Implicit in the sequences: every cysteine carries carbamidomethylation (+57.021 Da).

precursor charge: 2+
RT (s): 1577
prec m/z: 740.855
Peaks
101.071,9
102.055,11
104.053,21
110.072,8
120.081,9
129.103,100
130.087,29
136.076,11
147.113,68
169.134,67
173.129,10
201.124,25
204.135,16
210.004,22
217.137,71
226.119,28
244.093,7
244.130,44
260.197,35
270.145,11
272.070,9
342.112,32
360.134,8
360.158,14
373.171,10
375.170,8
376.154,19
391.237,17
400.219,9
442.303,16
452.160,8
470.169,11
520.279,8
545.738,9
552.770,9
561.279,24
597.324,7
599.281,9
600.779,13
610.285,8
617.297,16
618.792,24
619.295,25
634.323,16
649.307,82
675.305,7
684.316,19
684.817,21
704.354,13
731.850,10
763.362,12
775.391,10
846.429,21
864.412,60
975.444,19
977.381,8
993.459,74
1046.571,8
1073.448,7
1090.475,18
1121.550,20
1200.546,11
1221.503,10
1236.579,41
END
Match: LMDKETENEMLK
Probability: 0.99
Other possibilities: none close
Molecular formula: C61H105N15O23S2; Monoisotopic mass: 1479.6949 Da; Explained intensity: 64%; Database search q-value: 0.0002; From protein: Major antigen-like (LOC116302485, A0A6P8ILG1); Residues whose order the peaks leave open: none
Peak identities: 102.055 (immonium E); 104.053 (immonium M); 129.103 (y1-H2O); 130.087 (y1-NH3); 147.113 (y1); 217.137 (a2); 244.093 (EN internal); 244.130 (DK internal); 260.197 (y2); 360.158 (b3); 373.171 (DKE internal); 375.170 (MDK internal); 391.237 (y3); 520.279 (y4); 545.738 (b9++); 552.770 (y9-NH3++); 561.279 (y9++); 599.281 (b5-H2O); 610.285 (y10-NH3++); 617.297 (b5); 618.792 (y10++); 619.295 (y10++ 13C); 634.323 (y5); 675.305 (y11-H2O++); 684.316 (y11++); 684.817 (y11++ 13C); 731.850 (precursor-H2O++); 763.362 (y6); 864.412 (y7); 975.444 (y8-H2O); 993.459 (y8); 1073.448 (b9-NH3); 1090.475 (b9); 1121.550 (y9); 1221.503 (b10); 1236.579 (y10)

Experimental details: Sample from Actinia fragacea. Proteins were proteolysed with trypsin. Fragment spectra were generated by HCD and measured on Q Exactive HF.